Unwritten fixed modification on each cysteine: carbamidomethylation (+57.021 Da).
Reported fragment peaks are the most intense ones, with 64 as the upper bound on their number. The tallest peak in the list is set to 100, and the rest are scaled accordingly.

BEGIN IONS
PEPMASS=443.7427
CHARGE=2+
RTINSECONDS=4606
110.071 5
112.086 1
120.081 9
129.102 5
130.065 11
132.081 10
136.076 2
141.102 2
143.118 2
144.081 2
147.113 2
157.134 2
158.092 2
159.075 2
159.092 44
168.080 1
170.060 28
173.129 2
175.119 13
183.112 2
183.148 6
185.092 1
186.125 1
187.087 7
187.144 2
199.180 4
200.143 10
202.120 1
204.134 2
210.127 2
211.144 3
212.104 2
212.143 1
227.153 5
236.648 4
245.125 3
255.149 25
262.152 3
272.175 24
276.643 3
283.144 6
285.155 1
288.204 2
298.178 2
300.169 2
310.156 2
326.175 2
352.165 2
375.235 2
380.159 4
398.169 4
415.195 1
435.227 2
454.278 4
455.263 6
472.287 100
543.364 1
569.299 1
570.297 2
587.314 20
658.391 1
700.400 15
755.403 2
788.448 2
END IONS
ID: WLDPLSR
Confidence in the match: 0.99
Next best: none close
Intensity explained: 58%
Backbone bonds with an ion: 6 of 6
From protein: Uncharacterized protein (Rmet_4721, Q1LE43)
Protein's organism: Cupriavidus metallidurans
Neutral mass: 885.471 Da
Order not shown by the fragments: none
What each peak is: 112.086 is imm. R-NH3, 158.092 is y1-NH3, 159.092 is imm. W, 175.119 is y1, 183.148 is PL-CO internal, 211.144 is PL internal, 236.648 is y4^2, 245.125 is y2-NH3, 262.152 is y2, 272.175 is a2, 285.155 is y5-H2O^2, 298.178 is PLS internal, 300.169 is b2, 375.235 is y3, 415.195 is b3, 435.227 is parent-NH3^2, 454.278 is y4-H2O, 455.263 is y4-NH3, 472.287 is y4, 569.299 is y5-H2O, 587.314 is y5, 700.400 is y6

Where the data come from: The sample derives from Cupriavidus metallidurans CH34. Conditions of this sample: medium: Tris-buffered mineral salt medium with sodium gluconate. The peptides come from proteins digested with trypsin. Mass spectrometer: Orbitrap Exploris 480. Fragmentation method: HCD.